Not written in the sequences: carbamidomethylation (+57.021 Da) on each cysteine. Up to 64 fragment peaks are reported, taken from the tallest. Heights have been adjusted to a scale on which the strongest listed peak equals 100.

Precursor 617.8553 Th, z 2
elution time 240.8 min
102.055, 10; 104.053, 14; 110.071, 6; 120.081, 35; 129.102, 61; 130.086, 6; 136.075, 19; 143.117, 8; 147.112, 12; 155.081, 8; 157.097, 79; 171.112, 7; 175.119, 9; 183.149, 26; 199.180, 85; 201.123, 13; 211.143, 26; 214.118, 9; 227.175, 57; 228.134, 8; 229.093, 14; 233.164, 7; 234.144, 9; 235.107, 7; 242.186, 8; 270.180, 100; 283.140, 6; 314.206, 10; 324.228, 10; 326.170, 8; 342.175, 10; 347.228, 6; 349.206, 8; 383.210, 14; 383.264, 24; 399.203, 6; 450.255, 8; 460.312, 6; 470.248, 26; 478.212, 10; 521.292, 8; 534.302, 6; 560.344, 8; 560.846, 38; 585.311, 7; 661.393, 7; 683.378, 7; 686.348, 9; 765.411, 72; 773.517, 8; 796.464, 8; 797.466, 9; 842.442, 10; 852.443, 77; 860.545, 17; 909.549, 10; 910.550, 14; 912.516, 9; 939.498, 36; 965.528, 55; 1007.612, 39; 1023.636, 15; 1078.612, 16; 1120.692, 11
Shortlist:
1) [+43.0058]-IILSPFATTTK | 99%
Elemental formula: C57H95N13O17 | Calculated monoisotopic mass: 1233.6969 Da | Mass error: -0.7 ppm | Intensity explained: 58% | Protein: SH3 domain-binding protein 4 (SH3BP4, Q9P0V3) | Position in protein: 634-644 | Observed mass: 1233.696 Da | Order not shown by the fragments: P5-F6
Peaks accounted for: 120.081 F immonium | 129.102 a1 | 130.086 y1-NH3 | 147.112 y1 | 157.097 b1 | 199.180 int. IL-CO | 201.123 int. LS | 227.175 int. IL | 242.186 a2 | 270.180 b2 | 314.206 int. ILS | 326.170 y6-NH3++ | 349.206 y3 | 383.210 y7++ | 383.264 b3 | 450.255 y4 | 521.292 y5 | 765.411 y7 | 852.443 y8 | 965.528 y9 | 1078.612 y10

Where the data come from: Taxon: Homo sapiens. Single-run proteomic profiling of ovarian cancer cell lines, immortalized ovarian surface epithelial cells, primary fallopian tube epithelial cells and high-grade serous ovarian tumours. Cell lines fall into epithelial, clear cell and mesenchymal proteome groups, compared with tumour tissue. Experimental condition: material: cell line; strain: 59M. Proteolysis was carried out with trypsin. Fragmentation mode: HCD.